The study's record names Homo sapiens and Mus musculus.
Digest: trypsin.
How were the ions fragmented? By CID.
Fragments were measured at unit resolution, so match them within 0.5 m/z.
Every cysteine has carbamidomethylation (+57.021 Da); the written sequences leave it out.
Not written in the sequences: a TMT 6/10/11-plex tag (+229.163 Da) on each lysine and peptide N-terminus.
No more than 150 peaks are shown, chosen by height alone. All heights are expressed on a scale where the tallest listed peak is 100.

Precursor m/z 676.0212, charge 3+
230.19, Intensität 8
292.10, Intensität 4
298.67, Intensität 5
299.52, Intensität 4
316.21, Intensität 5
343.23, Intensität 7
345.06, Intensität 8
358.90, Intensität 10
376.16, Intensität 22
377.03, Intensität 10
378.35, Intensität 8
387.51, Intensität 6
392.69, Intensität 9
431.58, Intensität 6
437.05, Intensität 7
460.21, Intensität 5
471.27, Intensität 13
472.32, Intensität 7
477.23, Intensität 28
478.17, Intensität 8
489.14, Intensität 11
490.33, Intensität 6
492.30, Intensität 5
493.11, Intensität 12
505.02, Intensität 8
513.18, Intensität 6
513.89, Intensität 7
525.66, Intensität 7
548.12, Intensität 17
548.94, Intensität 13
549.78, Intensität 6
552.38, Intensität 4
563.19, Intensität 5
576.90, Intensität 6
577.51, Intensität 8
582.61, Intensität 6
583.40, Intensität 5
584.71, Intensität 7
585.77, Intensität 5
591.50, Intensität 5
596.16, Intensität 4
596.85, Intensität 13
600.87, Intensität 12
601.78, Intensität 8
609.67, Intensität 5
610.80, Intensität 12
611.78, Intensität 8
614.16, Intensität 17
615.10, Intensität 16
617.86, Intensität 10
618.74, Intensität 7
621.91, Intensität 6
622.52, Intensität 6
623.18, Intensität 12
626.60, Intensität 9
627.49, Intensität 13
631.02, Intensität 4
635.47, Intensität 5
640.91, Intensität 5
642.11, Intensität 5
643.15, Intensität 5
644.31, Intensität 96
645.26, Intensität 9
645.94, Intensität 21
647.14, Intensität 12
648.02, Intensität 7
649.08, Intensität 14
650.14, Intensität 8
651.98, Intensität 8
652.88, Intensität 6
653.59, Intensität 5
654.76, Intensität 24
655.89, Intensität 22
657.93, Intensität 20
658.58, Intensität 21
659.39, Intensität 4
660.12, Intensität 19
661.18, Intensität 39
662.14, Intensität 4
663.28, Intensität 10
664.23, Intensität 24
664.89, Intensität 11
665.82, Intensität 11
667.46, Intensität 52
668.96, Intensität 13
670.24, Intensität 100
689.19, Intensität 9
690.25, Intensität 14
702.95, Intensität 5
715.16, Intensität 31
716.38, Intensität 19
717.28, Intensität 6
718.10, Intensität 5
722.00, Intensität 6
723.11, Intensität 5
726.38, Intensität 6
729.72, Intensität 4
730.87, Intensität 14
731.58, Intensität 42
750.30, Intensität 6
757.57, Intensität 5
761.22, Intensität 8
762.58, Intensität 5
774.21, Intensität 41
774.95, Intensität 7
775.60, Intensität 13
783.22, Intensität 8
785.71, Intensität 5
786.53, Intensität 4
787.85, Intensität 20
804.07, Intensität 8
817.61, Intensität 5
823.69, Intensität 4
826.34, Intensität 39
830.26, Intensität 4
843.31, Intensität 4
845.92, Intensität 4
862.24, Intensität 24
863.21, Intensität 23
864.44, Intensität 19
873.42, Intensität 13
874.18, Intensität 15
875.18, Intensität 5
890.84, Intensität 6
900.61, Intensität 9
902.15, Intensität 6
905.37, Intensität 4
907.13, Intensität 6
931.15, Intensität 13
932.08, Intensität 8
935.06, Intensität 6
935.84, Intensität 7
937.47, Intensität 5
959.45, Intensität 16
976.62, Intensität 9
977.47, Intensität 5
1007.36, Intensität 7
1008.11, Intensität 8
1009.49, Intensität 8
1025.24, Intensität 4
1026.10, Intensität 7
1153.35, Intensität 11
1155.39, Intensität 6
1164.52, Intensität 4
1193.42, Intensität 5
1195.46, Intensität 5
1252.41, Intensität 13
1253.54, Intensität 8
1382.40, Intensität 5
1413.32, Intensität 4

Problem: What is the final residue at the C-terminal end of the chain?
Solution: K (lysine).

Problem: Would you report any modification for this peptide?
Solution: Nope.

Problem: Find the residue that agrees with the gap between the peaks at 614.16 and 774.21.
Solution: The spacing of 160.05 matches cysteine (C) with carbamidomethylation, whose residue mass is 160.03.

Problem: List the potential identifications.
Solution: ASTPEFYQVCHTK
Estimated confidence: secure

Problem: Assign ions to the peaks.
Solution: 376.16 y(1), 477.23 y(2), 478.17 y(2) isotope, 489.14 b(3), 582.61 y(7)²⁺, 596.16 y(3)-H2O, 614.16 y(3), 617.86 b(9)-H2O²⁺, 626.60 b(9)²⁺, 670.24 precursor-H2O³⁺, 715.16 b(5), 774.21 y(4), 826.34 b(12)²⁺, 862.24 b(6), 873.42 y(5), 1007.36 b(7)-H2O, 1025.24 b(7), 1153.35 b(8), 1164.52 y(7), 1252.41 b(9), 1253.54 b(9) isotope